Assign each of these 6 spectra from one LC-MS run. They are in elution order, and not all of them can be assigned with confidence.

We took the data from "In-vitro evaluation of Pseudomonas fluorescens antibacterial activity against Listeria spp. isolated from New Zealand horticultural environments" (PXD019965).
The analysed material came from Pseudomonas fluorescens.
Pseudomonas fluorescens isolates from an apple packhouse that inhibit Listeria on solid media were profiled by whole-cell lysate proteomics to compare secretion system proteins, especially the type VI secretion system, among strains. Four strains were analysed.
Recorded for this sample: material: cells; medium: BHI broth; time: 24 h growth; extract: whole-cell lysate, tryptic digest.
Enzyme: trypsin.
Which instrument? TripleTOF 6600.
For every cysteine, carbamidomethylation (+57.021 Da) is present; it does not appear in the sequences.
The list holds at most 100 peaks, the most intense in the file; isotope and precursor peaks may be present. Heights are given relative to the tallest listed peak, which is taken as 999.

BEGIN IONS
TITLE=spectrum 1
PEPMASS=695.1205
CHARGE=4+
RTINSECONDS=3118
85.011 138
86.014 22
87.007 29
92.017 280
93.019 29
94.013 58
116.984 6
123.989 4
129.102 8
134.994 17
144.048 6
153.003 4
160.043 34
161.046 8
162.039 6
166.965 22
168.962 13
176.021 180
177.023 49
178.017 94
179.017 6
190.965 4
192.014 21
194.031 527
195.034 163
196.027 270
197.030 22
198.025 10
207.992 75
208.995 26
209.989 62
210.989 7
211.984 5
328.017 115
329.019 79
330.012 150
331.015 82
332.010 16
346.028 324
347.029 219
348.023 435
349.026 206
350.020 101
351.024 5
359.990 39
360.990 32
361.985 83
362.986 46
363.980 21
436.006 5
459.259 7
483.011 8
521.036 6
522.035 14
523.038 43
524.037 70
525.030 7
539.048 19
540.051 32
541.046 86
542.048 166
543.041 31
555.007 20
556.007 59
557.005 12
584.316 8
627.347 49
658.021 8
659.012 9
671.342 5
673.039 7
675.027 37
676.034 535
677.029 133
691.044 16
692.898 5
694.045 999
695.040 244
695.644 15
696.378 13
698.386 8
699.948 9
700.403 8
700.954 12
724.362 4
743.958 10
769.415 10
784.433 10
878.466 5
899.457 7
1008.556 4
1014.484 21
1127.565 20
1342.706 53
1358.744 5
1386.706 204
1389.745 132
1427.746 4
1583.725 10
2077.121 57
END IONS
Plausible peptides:
#1 AEAAPAAAAPAPAAKAEAAPAPAAAAPAPSGAK: 60%
Peak assignments:
- y1-H2O, 129.102
- y5, 459.259
- y7, 627.347
- y8, 698.386
- b9, 724.362
- y9, 769.415
- y12, 1008.556

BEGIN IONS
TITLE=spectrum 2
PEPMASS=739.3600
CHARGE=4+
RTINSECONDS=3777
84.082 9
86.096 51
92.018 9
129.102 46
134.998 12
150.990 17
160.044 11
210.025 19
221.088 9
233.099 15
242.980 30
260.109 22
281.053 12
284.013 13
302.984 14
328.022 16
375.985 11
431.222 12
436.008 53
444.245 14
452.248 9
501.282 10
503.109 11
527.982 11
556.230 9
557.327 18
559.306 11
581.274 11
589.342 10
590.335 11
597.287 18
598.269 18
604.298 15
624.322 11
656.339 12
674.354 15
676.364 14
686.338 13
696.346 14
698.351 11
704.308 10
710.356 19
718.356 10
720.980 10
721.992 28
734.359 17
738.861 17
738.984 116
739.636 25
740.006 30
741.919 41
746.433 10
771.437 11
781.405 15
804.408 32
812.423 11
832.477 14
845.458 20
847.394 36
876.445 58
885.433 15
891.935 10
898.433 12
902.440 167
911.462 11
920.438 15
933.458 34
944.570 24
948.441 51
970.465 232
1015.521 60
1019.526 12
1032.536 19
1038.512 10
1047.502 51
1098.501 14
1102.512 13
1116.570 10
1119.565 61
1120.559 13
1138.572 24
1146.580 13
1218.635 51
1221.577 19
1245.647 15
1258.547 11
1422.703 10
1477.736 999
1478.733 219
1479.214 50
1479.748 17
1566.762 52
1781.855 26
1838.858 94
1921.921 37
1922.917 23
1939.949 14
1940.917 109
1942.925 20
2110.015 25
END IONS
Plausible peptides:
#1 DTKVICQGITGSQGSFHTQQAIEYGTK: 50%
#2 DTKVICQGITGSQGSFHTQQALEYGTK: 50%
Peak assignments under the best match:
- immonium L/I, 86.096
- y1-H2O, 129.102
- b4, 444.245
- internal KVIC, 501.282
- b5, 557.327
- y5, 597.287
- b13-NH3++, 686.338
- y7, 781.405
- b8, 902.440
- y18++, 970.465
- b9, 1015.521
- y9-H2O, 1019.526
- b10, 1116.570
- y10, 1138.572
- y12, 1422.703
- y14, 1566.762
- y16, 1781.855
- y17, 1838.858
- y18-H2O, 1921.921
- y18-H2O isotope, 1922.917
- y20, 2110.015

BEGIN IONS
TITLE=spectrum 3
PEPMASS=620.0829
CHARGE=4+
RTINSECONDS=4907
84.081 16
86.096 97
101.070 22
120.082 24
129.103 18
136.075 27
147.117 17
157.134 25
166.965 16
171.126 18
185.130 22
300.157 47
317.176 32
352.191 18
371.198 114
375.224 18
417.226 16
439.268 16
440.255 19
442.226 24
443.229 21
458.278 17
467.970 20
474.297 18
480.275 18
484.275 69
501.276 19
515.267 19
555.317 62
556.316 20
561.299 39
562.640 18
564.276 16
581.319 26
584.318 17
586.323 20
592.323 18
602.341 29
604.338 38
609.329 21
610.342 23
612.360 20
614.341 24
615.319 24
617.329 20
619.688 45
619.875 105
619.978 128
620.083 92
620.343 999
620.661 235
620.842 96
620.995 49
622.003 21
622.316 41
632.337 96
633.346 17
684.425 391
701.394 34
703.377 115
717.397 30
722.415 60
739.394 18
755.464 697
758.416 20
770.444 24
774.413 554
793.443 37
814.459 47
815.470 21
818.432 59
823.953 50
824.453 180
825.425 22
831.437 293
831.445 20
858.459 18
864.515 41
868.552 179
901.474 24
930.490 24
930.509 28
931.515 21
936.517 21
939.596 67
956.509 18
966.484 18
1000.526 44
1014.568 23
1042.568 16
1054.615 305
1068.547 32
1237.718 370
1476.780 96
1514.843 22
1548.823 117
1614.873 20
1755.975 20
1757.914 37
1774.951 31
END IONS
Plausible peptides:
#1 KSTPFAAQVAAERAGQAALEYGLK: 90%
Chemical formula: C110H177N31O34; Error: -2.0 ppm; Order taken from the database: K1-T3, P4-F5, A11-A17, Y21-K24
Peak assignments:
- immonium K-NH3, 84.081
- immonium L/I, 86.096
- immonium Q, 101.070
- immonium F, 120.082
- y1-H2O, 129.103
- immonium Y, 136.075
- b3-NH3, 300.157
- b3, 317.176
- b7++, 352.191
- y4, 480.275
- b10++, 501.276
- b5, 561.299
- y17+++, 592.323
- y5, 609.329
- b6-H2O, 614.341
- b6-NH3, 615.319
- precursor++++, 620.083
- b6, 632.337
- b6 isotope, 633.346
- b7, 703.377
- y6, 722.415
- y15++, 774.413
- y7, 793.443
- y16++, 823.953
- b8, 831.437
- b9, 930.509
- b9 isotope, 931.515
- y14, 1476.780
- y17-NH3, 1757.914
- y17, 1774.951

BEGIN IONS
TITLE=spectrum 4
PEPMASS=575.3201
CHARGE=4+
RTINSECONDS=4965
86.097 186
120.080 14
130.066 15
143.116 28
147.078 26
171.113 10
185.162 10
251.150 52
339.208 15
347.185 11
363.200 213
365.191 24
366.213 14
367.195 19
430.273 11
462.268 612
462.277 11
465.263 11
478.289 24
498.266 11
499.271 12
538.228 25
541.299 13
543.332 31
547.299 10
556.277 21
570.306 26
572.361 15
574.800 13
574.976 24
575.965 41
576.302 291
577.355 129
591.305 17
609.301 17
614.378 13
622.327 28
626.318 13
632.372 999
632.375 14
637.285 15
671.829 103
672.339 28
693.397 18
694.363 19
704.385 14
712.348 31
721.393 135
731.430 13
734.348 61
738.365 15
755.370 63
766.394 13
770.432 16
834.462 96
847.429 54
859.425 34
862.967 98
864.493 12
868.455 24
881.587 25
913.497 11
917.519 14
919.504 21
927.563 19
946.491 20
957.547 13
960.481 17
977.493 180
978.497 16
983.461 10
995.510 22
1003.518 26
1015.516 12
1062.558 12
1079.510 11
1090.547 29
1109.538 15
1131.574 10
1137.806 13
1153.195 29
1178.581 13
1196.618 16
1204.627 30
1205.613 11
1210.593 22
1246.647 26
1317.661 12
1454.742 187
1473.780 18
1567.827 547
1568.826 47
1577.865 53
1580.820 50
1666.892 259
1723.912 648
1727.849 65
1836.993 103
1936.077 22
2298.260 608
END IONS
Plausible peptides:
#1 LHNISGVPVLHDGDLVGIVTSR: 99%
Chemical formula: C101H168N30O31; Error: +0.9 ppm; Order taken from the database: L1-H2, I4-G6, P8-V9, L10-D14, T20-S21
Peak assignments:
- immonium L/I, 86.097
- internal GI-CO, 143.116
- internal GI, 171.113
- b2, 251.150
- b3-H2O, 347.185
- y3, 363.200
- b3, 365.191
- y4, 462.268
- b5-H2O, 547.299
- b6, 622.327
- y12-NH3++, 626.318
- y6, 632.372
- b7-NH3, 704.385
- b7, 721.393
- y7, 731.430
- b9, 917.519
- b21++, 1062.558
- b14, 1454.742
- b15, 1567.827
- b15 isotope, 1568.826
- y15, 1577.865
- b16, 1666.892
- b17, 1723.912
- b18, 1836.993
- b19, 1936.077
- precursor, 2298.260

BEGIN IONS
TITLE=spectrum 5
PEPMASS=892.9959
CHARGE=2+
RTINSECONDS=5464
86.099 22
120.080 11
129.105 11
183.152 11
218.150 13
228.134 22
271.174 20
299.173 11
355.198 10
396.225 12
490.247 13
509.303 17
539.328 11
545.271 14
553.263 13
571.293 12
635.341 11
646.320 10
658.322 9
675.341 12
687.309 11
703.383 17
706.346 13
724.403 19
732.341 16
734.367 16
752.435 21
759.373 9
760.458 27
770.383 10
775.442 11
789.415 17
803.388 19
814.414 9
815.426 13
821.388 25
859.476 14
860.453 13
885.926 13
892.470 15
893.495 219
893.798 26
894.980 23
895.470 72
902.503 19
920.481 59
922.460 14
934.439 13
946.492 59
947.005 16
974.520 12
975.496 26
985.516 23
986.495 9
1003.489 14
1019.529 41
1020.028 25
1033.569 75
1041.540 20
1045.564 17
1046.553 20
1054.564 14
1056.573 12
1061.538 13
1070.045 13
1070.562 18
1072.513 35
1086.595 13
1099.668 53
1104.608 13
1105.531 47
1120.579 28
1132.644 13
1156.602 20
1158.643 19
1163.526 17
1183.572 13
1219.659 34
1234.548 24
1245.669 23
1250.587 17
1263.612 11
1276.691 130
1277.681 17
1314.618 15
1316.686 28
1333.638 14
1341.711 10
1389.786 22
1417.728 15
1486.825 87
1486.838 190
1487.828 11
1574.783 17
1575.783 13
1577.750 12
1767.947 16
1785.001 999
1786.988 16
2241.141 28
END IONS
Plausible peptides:
#1 GLGAPIGSVLCGSTALIAK: 99%
Chemical formula: C78H137N21O24S; Error: -5.2 ppm; Order taken from the database: G1-G3, G12-I17, A18-K19
Peak assignments:
- immonium L/I, 86.099
- y2, 218.150
- b3, 228.134
- a4, 271.174
- b4, 299.173
- b5, 396.225
- b6, 509.303
- b8-H2O, 635.341
- b9, 752.435
- y8, 760.458
- y9, 920.481
- y10, 1033.569
- y11, 1132.644
- y12, 1219.659
- y13, 1276.691
- y14, 1389.786
- y15, 1486.825
- y15 isotope, 1487.828
- precursor, 1785.001

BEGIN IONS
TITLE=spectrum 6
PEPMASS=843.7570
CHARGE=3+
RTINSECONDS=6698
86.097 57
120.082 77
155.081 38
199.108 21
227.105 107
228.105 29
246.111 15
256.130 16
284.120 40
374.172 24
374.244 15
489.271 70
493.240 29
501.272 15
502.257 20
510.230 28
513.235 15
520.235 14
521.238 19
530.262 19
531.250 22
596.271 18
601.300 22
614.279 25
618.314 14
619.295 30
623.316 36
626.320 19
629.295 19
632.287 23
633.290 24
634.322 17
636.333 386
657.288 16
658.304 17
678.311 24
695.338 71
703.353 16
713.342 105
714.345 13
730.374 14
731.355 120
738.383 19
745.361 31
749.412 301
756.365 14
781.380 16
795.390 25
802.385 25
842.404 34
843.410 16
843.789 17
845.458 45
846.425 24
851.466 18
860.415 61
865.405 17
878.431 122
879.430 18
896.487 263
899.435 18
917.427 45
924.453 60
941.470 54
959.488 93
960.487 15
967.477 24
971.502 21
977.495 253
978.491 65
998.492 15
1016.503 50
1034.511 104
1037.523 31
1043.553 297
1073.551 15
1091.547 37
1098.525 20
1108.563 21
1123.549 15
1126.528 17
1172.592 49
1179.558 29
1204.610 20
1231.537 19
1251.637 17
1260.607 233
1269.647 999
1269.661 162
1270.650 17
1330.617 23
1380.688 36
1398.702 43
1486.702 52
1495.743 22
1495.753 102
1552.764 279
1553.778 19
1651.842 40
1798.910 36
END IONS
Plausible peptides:
#1 STGIGDTVFVGPEPEFFIFDQVK: 99%
Chemical formula: C119H173N25O36; Error: +0.7 ppm; Order taken from the database: S1-G3, I4-D6, Q21-K23
Peak assignments:
- immonium L/I, 86.097
- immonium F, 120.082
- internal GP, 155.081
- b3, 246.111
- internal PEF, 374.172
- y3, 374.244
- y4, 489.271
- b6-H2O, 513.235
- internal PEFF, 521.238
- b6, 531.250
- b7-H2O, 614.279
- y5-H2O, 618.314
- y10-H2O++, 626.320
- b7, 632.287
- internal PEFFI, 634.322
- y5, 636.333
- b8-H2O, 713.342
- b8-H2O isotope, 714.345
- b8, 731.355
- y6, 749.412
- b9-H2O, 860.415
- b9, 878.431
- b9 isotope, 879.430
- y7, 896.487
- b10-H2O, 959.488
- b10-H2O isotope, 960.487
- b10, 977.495
- b10 isotope, 978.491
- b11-H2O, 1016.503
- b11, 1034.511
- y8, 1043.553
- y9, 1172.592
- y10-H2O, 1251.637
- b13, 1260.607
- y10, 1269.647
- y10 isotope, 1270.650
- y11-H2O, 1380.688
- y11, 1398.702
- b15, 1486.702
- y12, 1495.743
- y13, 1552.764
- y13 isotope, 1553.778
- y14, 1651.842
- y15, 1798.910